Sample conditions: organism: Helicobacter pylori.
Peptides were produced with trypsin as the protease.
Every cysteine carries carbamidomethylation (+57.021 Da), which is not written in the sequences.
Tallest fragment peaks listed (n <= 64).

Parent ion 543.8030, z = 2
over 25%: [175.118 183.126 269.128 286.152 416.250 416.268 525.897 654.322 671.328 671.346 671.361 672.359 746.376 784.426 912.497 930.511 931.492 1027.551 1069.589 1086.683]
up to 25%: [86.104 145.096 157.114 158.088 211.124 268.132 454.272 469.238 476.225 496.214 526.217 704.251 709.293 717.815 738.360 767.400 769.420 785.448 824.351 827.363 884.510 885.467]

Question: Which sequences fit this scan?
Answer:
1. RALQSDIQR (secure, 98%)

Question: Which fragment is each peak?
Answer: y1 (175.12); y2-NH3 (286.15); y3 (416.27); b6-NH3 (654.32); b6 (671.35); y6 (746.38); b7-NH3 (767.40); b7 (784.43); b8 (912.50); y8 (930.51)